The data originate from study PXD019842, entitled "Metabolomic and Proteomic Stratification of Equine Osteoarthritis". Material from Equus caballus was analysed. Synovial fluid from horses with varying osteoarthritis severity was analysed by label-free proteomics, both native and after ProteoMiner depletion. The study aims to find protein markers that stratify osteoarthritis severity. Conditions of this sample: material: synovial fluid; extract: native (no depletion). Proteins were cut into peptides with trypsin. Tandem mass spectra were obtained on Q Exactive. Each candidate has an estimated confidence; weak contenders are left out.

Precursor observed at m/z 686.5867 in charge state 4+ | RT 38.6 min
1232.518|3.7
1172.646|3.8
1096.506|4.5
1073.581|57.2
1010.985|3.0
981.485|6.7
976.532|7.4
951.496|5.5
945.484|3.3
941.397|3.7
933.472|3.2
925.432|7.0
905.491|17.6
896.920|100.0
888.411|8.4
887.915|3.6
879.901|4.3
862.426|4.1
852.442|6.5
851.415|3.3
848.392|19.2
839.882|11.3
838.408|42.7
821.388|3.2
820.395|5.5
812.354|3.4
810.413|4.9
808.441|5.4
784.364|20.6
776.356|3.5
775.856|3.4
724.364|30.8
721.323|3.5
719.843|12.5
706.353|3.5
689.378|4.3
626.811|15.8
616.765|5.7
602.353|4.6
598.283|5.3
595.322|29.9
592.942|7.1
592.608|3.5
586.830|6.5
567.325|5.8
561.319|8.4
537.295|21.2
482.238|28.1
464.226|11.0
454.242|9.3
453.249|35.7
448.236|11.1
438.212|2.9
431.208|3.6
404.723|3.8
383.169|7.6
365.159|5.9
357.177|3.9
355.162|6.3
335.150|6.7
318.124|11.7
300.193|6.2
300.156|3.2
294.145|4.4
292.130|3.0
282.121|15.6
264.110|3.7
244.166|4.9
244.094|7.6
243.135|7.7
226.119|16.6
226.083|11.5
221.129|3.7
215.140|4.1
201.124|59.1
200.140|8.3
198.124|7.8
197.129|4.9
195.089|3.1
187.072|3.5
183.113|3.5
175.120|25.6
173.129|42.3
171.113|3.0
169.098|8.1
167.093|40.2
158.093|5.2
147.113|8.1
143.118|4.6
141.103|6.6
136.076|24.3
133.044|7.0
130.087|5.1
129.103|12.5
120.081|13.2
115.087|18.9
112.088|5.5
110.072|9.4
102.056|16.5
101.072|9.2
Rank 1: H[+57.0215]STVLENLPQEADRDEYQLLC[+57.0215]R, toss-up; alternatively [+57.0215]-HSTVLENLPQEADRDEYQLLC[+57.0215]R, long shot
The fragments leave the site open.
Precursor neutral mass: 2742.318 Da
Matched peaks for the leading candidate:
896.920	y14²⁺
201.124	int. TV
838.408	b7
173.129	int. TV-CO
167.093	a1
453.249	int. NLPQ
724.364	b6
595.322	b5
482.238	b4
175.120	y1
136.076	immonium Y
784.364	y12²⁺
848.392	y13²⁺
226.119	int. PQ
102.056	immonium E
626.811	y9²⁺
282.121	b2
719.843	y11²⁺
318.124	y2-NH3
226.083	int. EN-H2O
839.882	y13-NH3²⁺
448.236	y3
464.226	b4-H2O
110.072	immonium H
454.242	a4
101.072	immonium Q
888.411	y14-NH3²⁺
561.319	y4
198.124	int. PQ-CO
243.135	int. LE
244.094	int. EN
383.169	b3
133.044	immonium C(cam)
335.150	y2
981.485	y7
852.442	y6
355.162	int. PQE
365.159	b3-H2O
567.325	a5
112.088	immonium R-NH3
951.496	b8
820.395	b7-H2O
598.283	y14³⁺
158.093	y1-NH3
810.413	a7
1096.506	y8
689.378	y5
215.140	int. LE-CO
357.177	int. LEN
264.110	b2-H2O
887.915	y14-H2O²⁺
431.208	y3-NH3
706.353	b6-H2O
776.356	y12-NH3²⁺ isotope
187.072	int. AD
183.113	int. TV-H2O
775.856	y12-NH3²⁺
292.130	int. YQ